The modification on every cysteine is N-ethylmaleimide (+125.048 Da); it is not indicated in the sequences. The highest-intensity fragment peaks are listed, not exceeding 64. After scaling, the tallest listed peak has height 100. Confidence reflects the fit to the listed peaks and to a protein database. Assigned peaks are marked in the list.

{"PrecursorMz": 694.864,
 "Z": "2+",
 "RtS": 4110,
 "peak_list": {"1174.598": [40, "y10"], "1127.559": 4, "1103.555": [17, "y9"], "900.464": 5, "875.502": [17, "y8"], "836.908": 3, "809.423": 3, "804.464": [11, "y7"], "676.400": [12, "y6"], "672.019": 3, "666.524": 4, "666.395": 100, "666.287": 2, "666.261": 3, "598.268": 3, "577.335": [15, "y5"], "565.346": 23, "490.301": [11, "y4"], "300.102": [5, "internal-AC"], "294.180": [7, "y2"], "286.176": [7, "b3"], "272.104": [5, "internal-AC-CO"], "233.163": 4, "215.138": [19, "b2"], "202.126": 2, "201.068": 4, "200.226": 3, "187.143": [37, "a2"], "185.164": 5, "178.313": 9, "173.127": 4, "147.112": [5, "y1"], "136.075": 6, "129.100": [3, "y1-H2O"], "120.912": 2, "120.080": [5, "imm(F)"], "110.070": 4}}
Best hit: TLACAQVSPVFK
Probability: 99%
PTMs: only the fixed ones; Chemical formula: C63H101N15O18S; Theoretical neutral mass: 1387.7170 Da; Share of listed intensity explained: 52%; Backbone bonds with an ion: 9 of 11; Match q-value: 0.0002; Observed mass: 1387.713 Da; Peptide ends: one end was not made by the enzyme

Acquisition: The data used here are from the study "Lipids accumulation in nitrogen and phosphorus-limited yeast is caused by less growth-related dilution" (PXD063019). The study's record names Yarrowia lipolytica and Rhodotorula toruloides. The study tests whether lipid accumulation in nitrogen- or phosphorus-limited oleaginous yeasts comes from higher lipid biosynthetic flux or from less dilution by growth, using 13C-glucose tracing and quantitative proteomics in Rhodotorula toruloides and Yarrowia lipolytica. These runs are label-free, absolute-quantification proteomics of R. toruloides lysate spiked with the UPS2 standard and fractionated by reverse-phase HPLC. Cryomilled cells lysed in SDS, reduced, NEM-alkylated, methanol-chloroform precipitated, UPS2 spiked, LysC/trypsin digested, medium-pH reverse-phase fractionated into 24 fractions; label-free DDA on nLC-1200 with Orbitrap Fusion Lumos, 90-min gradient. Sample conditions: strain: IFO0880; material: cells; method: label-free data-dependent acquisition, Orbitrap Fusion Lumos. Protein cleavage by trypsin. Spectra were acquired by HCD fragmentation.